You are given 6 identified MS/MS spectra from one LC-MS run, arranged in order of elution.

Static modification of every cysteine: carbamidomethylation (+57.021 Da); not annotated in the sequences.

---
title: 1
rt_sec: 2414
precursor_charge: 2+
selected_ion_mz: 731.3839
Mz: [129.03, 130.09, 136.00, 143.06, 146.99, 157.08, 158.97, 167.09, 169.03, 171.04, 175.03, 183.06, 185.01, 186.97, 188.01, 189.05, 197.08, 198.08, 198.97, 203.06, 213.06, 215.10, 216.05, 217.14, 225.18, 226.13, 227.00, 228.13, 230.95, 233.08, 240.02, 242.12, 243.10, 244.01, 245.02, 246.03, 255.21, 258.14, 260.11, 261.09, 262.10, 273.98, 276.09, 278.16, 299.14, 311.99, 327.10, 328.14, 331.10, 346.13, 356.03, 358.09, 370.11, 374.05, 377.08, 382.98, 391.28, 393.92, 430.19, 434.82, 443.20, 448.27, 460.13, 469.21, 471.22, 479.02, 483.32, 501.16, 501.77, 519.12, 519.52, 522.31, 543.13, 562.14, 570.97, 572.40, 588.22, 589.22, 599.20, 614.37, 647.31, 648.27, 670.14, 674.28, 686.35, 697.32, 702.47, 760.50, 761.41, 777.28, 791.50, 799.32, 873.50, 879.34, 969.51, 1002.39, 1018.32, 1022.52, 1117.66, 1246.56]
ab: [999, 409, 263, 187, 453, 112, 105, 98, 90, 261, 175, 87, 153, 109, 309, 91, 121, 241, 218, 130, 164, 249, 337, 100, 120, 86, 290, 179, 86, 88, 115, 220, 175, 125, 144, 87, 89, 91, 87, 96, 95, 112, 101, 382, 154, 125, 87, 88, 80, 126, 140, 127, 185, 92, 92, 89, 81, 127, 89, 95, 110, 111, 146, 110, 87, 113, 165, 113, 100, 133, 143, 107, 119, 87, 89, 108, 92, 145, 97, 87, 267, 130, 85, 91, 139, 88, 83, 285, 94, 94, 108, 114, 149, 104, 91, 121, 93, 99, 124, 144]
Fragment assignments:
y1-H2O: 129.03
y1: 146.99
a2: 188.01
b2-H2O: 198.08
b2: 216.05
y2-H2O: 260.11
y2-NH3: 261.09
y2: 278.16
b3-H2O: 327.10
b3-NH3: 328.14
y3: 377.08
y4-H2O: 430.19
y4: 448.27
b4: 460.13
y9++: 501.77
y5: 519.12
b5: 589.22
y6: 647.31
y6 isotope: 648.27
y12++ or a6: 674.28
y7: 760.50
y7 isotope: 761.41
y8: 873.50
y10: 1117.66
y11: 1246.56
Leading candidate: NTEDEILKAAVMK 99%

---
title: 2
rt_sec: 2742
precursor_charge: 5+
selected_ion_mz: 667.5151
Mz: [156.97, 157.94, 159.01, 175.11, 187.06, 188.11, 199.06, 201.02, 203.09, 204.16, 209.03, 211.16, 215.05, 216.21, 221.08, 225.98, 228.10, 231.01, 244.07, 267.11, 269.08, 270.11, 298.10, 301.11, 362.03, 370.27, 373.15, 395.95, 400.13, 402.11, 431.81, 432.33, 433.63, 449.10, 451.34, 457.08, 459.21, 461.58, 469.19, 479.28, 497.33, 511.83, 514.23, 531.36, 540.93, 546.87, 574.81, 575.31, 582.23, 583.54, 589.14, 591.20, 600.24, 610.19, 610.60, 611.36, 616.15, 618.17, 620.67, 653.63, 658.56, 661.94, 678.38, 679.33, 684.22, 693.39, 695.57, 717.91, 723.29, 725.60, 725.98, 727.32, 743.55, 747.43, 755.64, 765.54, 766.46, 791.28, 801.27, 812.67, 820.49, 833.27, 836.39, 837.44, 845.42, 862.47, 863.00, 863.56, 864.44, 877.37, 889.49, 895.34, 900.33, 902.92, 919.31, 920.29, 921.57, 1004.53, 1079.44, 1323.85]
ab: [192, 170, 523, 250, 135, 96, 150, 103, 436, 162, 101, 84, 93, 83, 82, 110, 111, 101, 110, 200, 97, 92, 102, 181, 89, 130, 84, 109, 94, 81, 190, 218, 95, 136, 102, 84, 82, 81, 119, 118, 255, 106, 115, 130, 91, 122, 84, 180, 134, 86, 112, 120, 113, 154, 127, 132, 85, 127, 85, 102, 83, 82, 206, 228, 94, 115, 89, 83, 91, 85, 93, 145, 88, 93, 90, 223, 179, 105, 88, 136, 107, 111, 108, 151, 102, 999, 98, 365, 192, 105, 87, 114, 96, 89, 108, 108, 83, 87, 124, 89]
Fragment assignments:
imm(W): 159.01
y1: 175.11
a2: 203.09
b2: 231.01
y3: 432.33
b4: 497.33
y4: 531.36
b5: 610.19
y5: 678.38
b6: 723.29
y6-H2O: 747.43
y6: 765.54
b7: 837.44
y7: 862.47
y9: 1079.44
Leading candidate: MVEHILNTEENWNSWKNEGCPSFVKER 99%

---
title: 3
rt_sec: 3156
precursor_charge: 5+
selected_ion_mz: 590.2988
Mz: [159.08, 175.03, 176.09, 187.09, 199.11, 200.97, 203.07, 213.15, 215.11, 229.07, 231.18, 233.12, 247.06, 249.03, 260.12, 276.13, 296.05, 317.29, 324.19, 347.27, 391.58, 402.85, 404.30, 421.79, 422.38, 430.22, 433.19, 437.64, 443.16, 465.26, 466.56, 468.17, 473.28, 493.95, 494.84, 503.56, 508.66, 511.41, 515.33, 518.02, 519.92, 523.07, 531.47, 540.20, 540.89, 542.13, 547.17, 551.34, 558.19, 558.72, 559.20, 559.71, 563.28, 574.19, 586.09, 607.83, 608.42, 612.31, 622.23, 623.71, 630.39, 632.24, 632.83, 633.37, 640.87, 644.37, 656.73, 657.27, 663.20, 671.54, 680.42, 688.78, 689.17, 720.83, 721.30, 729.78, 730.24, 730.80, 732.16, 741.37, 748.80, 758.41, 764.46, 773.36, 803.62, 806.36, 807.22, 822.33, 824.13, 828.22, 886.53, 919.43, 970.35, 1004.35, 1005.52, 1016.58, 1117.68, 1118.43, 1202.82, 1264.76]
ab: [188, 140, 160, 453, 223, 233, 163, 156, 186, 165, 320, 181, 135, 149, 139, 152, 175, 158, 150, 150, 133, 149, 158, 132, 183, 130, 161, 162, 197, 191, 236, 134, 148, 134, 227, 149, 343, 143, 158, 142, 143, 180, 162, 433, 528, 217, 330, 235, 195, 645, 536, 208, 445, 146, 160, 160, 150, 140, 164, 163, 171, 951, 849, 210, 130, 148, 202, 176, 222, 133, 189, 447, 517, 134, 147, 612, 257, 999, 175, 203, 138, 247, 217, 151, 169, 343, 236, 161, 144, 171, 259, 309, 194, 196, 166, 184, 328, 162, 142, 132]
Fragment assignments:
y2: 260.12
y3: 317.29
b3-H2O: 430.22
y5: 473.28
b8++: 540.20
y10++: 558.72
b4: 563.28
y11++: 632.24
y12++: 689.17
b11++: 729.78
b17+++: 730.80
y7-NH3: 741.37
y7: 758.41
b6: 806.36
y8: 886.53
b7: 919.43
Leading candidate: KRYDQDLCYTDILFTEQERGVGIK 99%

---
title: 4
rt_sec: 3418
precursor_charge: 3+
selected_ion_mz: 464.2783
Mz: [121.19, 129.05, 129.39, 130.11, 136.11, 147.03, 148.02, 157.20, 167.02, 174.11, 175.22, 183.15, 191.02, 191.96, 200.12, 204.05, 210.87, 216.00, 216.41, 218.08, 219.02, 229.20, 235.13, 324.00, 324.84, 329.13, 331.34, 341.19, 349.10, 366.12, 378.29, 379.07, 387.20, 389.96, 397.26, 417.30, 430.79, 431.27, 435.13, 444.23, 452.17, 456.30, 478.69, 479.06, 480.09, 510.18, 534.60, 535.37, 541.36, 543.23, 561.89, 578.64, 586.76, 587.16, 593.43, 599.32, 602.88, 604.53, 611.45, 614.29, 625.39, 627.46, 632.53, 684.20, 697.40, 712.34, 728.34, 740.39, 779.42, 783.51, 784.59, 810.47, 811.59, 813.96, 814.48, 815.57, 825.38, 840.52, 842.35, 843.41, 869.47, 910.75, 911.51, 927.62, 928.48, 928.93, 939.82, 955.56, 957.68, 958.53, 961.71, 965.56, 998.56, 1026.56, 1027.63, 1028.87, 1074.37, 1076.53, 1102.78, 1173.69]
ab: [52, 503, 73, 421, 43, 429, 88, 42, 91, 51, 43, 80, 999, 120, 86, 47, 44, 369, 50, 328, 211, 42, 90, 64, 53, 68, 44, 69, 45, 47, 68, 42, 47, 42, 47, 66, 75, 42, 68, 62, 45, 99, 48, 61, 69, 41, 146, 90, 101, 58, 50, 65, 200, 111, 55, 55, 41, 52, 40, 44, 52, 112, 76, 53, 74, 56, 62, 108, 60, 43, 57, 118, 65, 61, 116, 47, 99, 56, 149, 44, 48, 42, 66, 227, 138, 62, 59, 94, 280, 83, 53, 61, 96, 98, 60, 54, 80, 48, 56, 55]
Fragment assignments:
y1-H2O: 129.05
y1: 147.03
a2: 191.02
y2-H2O: 200.12
y2: 218.08
y4: 444.23
y5: 541.36
y10++: 586.76
y6: 697.40
y7: 810.47
y7 isotope: 811.59
y8: 957.68
y8 isotope: 958.53
b10: 1173.69
Leading candidate: AFSQFLRPLIAK 99%

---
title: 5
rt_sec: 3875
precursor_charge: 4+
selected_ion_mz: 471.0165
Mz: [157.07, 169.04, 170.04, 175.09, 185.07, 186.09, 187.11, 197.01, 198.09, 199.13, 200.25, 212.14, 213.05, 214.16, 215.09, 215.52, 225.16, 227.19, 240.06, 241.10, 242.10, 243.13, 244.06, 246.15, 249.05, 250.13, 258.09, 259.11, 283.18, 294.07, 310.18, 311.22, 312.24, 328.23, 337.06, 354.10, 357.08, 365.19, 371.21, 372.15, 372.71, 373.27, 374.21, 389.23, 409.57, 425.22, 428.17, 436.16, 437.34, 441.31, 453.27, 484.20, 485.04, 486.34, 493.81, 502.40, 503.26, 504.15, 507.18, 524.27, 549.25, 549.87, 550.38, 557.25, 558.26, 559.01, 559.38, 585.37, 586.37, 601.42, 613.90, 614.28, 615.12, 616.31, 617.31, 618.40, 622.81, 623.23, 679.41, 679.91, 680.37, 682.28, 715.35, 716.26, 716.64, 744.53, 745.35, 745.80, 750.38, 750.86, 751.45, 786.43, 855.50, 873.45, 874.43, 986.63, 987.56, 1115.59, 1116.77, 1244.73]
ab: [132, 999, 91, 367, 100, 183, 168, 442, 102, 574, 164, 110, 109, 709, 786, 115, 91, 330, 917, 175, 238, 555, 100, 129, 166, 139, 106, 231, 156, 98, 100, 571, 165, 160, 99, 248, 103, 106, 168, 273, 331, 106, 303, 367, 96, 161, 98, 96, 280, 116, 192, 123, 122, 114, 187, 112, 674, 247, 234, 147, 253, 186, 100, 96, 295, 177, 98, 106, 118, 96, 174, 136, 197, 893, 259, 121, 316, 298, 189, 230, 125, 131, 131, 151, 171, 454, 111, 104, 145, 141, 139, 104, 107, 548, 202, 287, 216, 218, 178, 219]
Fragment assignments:
y1-H2O: 157.07
y1: 175.09
a2: 186.09
b2: 214.16
y2: 246.15
a3: 283.18
b3-NH3: 294.07
b3: 311.22
b4-NH3: 365.19
y9+++ or y6++: 372.71
y3: 374.21
a5: 425.22
b5-NH3: 436.16
y7++: 437.34
b5: 453.27
y8++: 493.81
y4: 503.26
y4 isotope: 504.15
b6-NH3: 507.18
b6: 524.27
y9++: 558.26
y5: 616.31
y5 isotope: 617.31
y10++: 622.81
y11++: 679.41
y12++: 715.35
y6: 744.53
y6 isotope: 745.35
y13++: 750.38
y14++: 786.43
y7-H2O: 855.50
y7: 873.45
y7 isotope: 874.43
y8: 986.63
y8 isotope: 987.56
y9: 1115.59
y9 isotope: 1116.77
y10: 1244.73
Leading candidate: VNPAAALEELEKIEKAR 99%

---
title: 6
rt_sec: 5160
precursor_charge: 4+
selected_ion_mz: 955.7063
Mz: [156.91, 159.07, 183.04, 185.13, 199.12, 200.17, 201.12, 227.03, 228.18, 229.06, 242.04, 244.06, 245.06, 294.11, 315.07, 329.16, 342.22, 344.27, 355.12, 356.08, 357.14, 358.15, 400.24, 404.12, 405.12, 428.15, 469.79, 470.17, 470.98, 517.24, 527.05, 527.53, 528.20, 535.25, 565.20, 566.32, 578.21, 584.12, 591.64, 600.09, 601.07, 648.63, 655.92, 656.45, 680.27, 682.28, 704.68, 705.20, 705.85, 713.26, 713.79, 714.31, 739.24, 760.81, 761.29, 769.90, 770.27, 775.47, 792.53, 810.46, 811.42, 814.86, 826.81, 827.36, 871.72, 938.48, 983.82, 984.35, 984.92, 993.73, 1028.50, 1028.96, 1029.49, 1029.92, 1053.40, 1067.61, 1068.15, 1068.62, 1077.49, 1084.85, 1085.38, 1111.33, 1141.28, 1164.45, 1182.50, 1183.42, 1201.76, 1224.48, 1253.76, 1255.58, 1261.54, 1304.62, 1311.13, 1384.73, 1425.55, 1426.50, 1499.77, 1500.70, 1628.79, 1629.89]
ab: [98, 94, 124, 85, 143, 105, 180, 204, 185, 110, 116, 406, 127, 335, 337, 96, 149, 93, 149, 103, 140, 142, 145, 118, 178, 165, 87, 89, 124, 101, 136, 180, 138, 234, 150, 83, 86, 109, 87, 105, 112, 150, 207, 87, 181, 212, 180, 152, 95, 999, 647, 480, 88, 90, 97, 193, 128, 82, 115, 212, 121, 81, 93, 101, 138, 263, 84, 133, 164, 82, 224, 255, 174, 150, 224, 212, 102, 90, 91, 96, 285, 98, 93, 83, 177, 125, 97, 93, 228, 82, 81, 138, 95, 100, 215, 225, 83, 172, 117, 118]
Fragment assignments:
imm(W): 159.07
b2-NH3: 183.04
y2: 294.11
b3: 315.07
a4: 400.24
y3-NH3 or b7++: 405.12
b4: 428.15
b8++ or y7++: 469.79
y4-H2O: 517.24
y4: 535.25
b5: 565.20
b6: 680.27
y5: 682.28
b12++: 713.26
b13++: 769.90
y6: 810.46
y6 isotope: 811.42
y12++: 814.86
y7: 938.48
y16++: 1028.96
b9: 1053.40
y8: 1067.61
b10-H2O: 1164.45
b10: 1182.50
b10 isotope: 1183.42
y9: 1253.76
y20++: 1255.58
y10: 1384.73
b12: 1425.55
b12 isotope: 1426.50
y11: 1499.77
y12: 1628.79
y12 isotope: 1629.89
Leading candidate: KADLHDEEDEQDILLAQDLEDMWEQKFLQFK 99%

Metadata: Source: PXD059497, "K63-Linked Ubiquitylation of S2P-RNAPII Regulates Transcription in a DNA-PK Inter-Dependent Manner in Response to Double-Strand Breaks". organism=Homo sapiens. Sample details: strain: U2OS; material: cell lysate immunoprecipitate; treatment: neocarzinostatin; time: 2 h; antibody: control IgG; extract: immunoprecipitation, on-bead digestion. The digest was prepared with trypsin. Acquired on Orbitrap Fusion Lumos with HCD. The fragment scans are low resolution (about ±0.5 m/z).